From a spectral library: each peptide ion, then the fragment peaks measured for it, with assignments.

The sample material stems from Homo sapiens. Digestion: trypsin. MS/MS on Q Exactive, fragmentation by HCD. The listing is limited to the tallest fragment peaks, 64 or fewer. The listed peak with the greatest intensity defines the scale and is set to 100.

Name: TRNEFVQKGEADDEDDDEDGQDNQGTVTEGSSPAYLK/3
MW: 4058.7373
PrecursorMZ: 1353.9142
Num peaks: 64
129.102 67 y1-H2O+
130.086 42 y1-NH3+
136.076 68 Y immonium
141.102 28 internal PA-CO
147.113 67 y1+
150.439 41
150.476 88
150.512 100
150.549 73
150.586 42
150.623 21
169.097 62 internal PA
186.087 11 internal GQ
187.071 16 internal GE
231.061 12 internal DD
231.097 11 internal TE
240.132 16
241.129 32 b2-NH3+
245.075 19 internal DE
249.159 16
256.128 19 internal SPA
258.156 19 b2+
260.197 45 y2+
332.160 61 internal PAY
360.103 16 internal DDE
372.199 15 b3+
417.250 12
423.260 39 y3+
445.244 14 internal PAYL
473.246 20 a4+
475.130 11 internal DDED
484.215 14 b4-NH3+
501.240 61 b4+
591.349 85 y5+
620.315 15 a5+
648.309 52 b5+
678.382 27 y6+
688.332 14 b12++
719.382 58 a6+
745.845 15 b13++
747.378 80 b6+
765.417 17 y7+
822.436 49 y8+
847.443 27 a7+
867.881 17 b15++
875.435 75 b7+
892.461 30
925.394 19 b16++
951.478 23 y9+
982.907 25 b17++
1003.530 69 b8+
1052.523 58 y10+
1104.947 41 b19++
1151.596 22 y11+
1189.598 21 b10+
1252.642 12 y12+
1254.993 25 b22++
1309.661 36 y13+
1348.242 25 parent-NH3+++
1375.670 17 b12+
1376.606 20
1490.685 19 b13+
1551.764 15 y15+
1851.857 13 y18+
Conf.: 0.99

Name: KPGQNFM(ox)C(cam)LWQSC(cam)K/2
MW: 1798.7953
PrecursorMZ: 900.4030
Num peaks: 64
110.071 14
120.081 14 F immonium
129.102 87 y1-H2O+
130.065 19
130.086 27 y1-NH3+
133.043 37 C(cam) immonium
147.113 45 y1+
155.081 9 internal PG
159.091 65 W immonium
172.108 8
186.086 10 internal GQ
198.088 10 internal QS-H2O
209.128 14 b2-NH3+
216.098 8 internal QS
225.820 16
225.852 9
226.154 35 b2+
246.126 9 internal C(cam)L-CO
248.071 15 internal SC(cam)
265.165 10 b3-H2O+
274.122 8 internal C(cam)L
283.140 27 internal PGQ
289.132 13 y2-H2O+
290.115 9 y2-NH3+
298.119 8
300.168 8 internal LW
307.143 71 y2+
315.143 9 internal WQ
349.189 10
394.174 80 y3+
397.185 17 internal PGQN
504.224 19 y4-H2O+
505.209 28 y4-NH3+
522.232 30 y4+
525.275 8 b5+
544.252 11 internal PGQNF
644.351 14 a6+
672.341 11 b6+
708.312 30 y5+
755.382 9 b7-CH4SO+
804.355 15 y13-CH4SO++
821.400 10 y6+
836.362 18 y13++
859.412 11
859.898 17
868.407 100 parent-CH4SO++
883.398 8
891.398 23 parent-H2O++
891.896 28 parent-NH3++
902.377 13
915.404 8
964.397 8 y7-NH3+
981.423 13 y7+
1028.500 16 b9-CH4SO+
1064.478 15
1092.497 16 b9+
1211.531 8 y9-CH4SO+
1214.565 16
1215.595 11
1278.571 13 b10+
1279.550 11
1325.589 10
1342.649 9
1510.651 9 y12-CH4SO+
Conf.: 0.99

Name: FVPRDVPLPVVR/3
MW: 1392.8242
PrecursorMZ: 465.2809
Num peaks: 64
110.071 3
112.087 2 R-NH3 immonium
115.086 2
116.070 2
120.081 74 F immonium
129.102 32
130.086 11
141.102 3
142.097 2
143.117 2
147.113 17
158.092 2 y1-NH3+
169.133 8 internal VP-CO
175.119 12 y1+
183.149 4
186.123 15
187.107 6
197.128 6 internal VP
204.134 100
217.097 6
219.149 30 a2+
225.834 5
235.107 7
235.657 14 y4++
247.144 10 b2+
254.160 3 internal PR
257.161 4 y2-NH3+
263.102 8
274.188 3 y2+
283.141 2
301.150 7
319.160 26
320.123 3
340.726 2 y6++
343.702 3
352.160 4
356.692 3
357.699 3 b6++
369.187 7 internal PRD
373.255 5 y3+
387.202 8
406.225 12 b7++
430.205 2
440.261 3
448.217 13
448.768 4
453.280 4 y4-NH3+
462.767 3 b8++
468.255 7 internal VPRD
470.308 51 y4+
543.340 2
574.349 56 y10++
583.397 3 y5+
610.366 2 b11++
615.324 11 b5+
650.398 5
678.396 7 internal PRDVPL
680.446 6 y6+
686.394 7 a6+
712.377 4
714.392 16 b6+
896.537 2 a8+
924.525 5 b8+
925.544 2
Conf.: 0.99